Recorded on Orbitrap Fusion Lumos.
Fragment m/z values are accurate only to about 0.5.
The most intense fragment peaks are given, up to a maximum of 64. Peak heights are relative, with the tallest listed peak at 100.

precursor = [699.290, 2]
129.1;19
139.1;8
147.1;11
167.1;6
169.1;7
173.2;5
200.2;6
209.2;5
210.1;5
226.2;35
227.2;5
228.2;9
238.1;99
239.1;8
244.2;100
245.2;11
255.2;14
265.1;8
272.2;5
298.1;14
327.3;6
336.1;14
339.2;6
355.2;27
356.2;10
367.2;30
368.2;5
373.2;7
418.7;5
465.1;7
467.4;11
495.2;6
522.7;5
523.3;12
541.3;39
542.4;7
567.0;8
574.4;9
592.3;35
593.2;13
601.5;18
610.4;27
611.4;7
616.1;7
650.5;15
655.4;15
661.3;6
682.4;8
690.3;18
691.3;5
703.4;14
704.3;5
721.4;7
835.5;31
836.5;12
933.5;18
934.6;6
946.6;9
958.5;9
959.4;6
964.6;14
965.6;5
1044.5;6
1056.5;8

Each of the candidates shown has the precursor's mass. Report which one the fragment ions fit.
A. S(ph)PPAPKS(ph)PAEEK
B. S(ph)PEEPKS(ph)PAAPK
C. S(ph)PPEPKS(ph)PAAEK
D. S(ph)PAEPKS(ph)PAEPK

S(ph)PAEPKS(ph)PAEPK, labeled D. Ion matches (b and y): 5 for A, 8 for B, 6 for C and 14 for D.

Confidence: secure, 99%
Ions assigned: 147.1 is y1, 244.2 is y2, 373.2 is y3, 541.3 is y5, 836.5 is y7, 933.5 is y8, 467.4 is y8²⁺, 265.1 is b2, 336.1 is b3, 465.1 is b4, 129.1 is y1-H2O, 226.2 is y2-H2O, 523.3 is y5-H2O, 610.4 is y6-H3PO4, 835.5 is y8-H3PO4, 964.6 is y9-H3PO4, 1044.5 is y9-H2O, 567.0 is y11-H3PO4²⁺, 167.1 is b2-H3PO4, 238.1 is b3-H3PO4, 367.2 is b4-H3PO4, 592.3 is b6-H3PO4, 1056.5 is b10-H3PO4, 650.5 is precursor-H3PO4²⁺, 368.2 is b4-H3PO4 13C, 542.4 is y5 13C, 593.2 is b6-H3PO4 13C, 611.4 is y6-H3PO4 13C, 934.6 is y8 13C, 965.6 is y9-H3PO4 13C